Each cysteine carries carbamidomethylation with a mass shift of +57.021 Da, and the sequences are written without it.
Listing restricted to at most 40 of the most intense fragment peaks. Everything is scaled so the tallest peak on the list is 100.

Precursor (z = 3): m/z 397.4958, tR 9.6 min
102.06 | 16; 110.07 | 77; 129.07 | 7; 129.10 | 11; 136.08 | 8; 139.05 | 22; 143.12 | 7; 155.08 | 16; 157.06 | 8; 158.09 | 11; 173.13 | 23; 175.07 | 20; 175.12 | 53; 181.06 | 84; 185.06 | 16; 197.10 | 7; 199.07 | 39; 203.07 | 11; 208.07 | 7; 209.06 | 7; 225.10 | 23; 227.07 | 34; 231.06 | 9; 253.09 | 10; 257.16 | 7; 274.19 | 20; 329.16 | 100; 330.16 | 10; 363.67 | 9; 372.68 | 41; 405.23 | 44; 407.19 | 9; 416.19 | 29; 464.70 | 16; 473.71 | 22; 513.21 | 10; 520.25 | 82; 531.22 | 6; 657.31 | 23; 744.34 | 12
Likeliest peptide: EDDSSHDMVR
How sure: secure
PTMs: none
Elemental formula: C45H71N15O21S
Theoretical neutral mass: 1189.4670 Da
Error: -1.2 ppm
Matched intensity: 74%
Bond coverage: 9 of 9
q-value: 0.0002
Protein: EGF-like domain-containing protein (LOC106606371, A0A1S3S0Q1)
Location: 324-333
Taxon: Salmo salar
Measured neutral mass: 1189.466 Da
Order not shown by the fragments: none
Identified fragments:
175.12,y1
274.19,y2
405.23,y3
520.25,y4
657.31,y5
329.16,y5++
744.34,y6
372.68,y6++
416.19,y7++
473.71,y8++
531.22,y9++
158.09,y1-NH3
257.16,y2-NH3
363.67,y6-H2O++
407.19,y7-H2O++
464.70,y8-H2O++
227.07,b2-H2O
102.06,a1
157.06,int SS-H2O
175.07,int SS
185.06,int DS-H2O
197.10,int SH-CO
203.07,int DS
225.10,int SH
231.06,int DD
253.09,int HD
110.07,imm(H)

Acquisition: The sample is from Salmo salar. The sample: material: blood serum. Digestion enzyme: trypsin. Spectra from Q Exactive, fragmentation method HCD.